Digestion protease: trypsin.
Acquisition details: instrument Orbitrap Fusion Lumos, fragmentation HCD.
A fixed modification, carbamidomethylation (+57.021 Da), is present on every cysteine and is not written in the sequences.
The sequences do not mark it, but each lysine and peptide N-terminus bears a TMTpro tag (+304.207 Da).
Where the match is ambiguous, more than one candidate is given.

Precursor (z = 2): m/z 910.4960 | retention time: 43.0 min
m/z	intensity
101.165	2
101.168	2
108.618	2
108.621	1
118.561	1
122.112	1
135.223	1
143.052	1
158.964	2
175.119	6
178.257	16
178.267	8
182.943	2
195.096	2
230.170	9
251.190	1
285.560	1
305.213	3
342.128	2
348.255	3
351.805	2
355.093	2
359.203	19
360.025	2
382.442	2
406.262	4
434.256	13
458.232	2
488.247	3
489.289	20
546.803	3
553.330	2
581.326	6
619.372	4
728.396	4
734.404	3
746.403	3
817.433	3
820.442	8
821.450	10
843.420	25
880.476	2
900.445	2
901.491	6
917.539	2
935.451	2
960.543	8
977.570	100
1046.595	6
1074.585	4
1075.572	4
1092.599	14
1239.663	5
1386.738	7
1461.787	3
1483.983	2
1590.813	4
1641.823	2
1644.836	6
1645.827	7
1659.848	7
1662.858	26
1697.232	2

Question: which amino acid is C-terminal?
Arginine (R)

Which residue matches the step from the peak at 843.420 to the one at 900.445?
That is a gap of 57.025, so it matches glycine (G) (residue mass 57.021).

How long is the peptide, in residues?
The peptide has 10 residues.

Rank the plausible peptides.
- EFFN[Deamidated]GKEPSR [almost certain]

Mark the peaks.
175.12 y1+, 305.21 cleaved tag, 359.20 y3+, 406.26 a1+, 434.26 b1+, 488.25 y4+, 489.29 y6++, 546.80 y7++, 553.33 a2+, 581.33 b2+, 619.37 internal GKE, 728.40 b3+, 734.40 internal N[Deamidated]GKE, 843.42 b4+, 900.45 b5+, 901.49 prec-H2O++, 960.54 y6-NH3+, 977.57 y6+, 1074.59 y7-H2O+, 1075.57 y7-NH3+, 1092.60 y7+, 1239.66 y8+, 1386.74 y9+, 1461.79 b7+

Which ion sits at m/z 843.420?
m/z 843.420 is assigned as b4+, that is, the first 4 residues (EFFN), charge 1+.